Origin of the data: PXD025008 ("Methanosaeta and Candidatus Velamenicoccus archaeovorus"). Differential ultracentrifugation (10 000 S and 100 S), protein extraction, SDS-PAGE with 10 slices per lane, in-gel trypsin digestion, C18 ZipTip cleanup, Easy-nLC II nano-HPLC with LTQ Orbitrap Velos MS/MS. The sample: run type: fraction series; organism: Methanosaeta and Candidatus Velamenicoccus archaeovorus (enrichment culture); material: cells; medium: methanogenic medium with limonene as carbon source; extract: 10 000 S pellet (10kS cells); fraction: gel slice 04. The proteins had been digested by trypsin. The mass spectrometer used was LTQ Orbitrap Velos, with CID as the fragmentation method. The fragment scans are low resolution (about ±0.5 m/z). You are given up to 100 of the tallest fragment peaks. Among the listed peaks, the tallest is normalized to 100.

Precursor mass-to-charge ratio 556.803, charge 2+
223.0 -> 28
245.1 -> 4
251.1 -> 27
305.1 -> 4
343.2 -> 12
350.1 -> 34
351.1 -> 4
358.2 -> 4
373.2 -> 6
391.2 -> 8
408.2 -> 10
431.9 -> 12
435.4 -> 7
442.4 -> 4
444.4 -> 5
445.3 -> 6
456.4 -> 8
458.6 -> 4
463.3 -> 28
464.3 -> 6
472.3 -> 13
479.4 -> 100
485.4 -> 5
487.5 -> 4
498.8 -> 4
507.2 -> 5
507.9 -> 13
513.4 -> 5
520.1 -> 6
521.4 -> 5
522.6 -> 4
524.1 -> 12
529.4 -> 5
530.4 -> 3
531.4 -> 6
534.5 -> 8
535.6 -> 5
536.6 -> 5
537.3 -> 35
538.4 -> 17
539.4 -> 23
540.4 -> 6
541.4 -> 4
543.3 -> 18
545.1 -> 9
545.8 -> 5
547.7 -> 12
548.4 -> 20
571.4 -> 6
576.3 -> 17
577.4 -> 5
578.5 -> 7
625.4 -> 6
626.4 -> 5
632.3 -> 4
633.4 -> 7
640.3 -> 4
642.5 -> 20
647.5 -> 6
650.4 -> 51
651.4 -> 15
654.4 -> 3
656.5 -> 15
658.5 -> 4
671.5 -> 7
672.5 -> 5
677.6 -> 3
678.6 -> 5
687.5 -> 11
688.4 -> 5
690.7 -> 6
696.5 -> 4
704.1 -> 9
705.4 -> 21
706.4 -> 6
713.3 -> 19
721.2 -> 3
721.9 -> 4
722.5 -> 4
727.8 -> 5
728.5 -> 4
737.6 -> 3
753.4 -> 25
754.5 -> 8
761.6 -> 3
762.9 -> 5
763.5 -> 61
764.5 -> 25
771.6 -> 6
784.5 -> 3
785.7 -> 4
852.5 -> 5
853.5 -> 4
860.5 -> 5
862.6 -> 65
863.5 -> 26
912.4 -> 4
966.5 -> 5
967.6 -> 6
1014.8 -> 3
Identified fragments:
y3 +FNK	408.2
y4 +E	537.3
y5 +L	650.4
y6 +I	763.5
y7 +V	862.6
y7²⁺	431.9
b2 +SY	251.1
b3 +V	350.1
b4 +I	463.3
b5 +L	576.3
b6 +E	705.4
b7 +F	852.5
b8 +N	966.5
y3-NH3	391.2
y5-NH3	633.4
b4-H2O	445.3
a2	223.0
p-H2O²⁺	547.7
b3 M+1	351.1
b4 M+1	464.3
b5 M+1	577.4
y5 M+1	651.4
b6 M+1	706.4
y6 M+1	764.5
b7 M+1	853.5
y7 M+1	863.5
Sequence: SYVILEFNK 99%
Modifications: none
Formula: C53H81N11O15
Calculated mass: 1111.5914 Da
Neutral mass: 1111.591 Da
Order not shown by the fragments: S1-Y2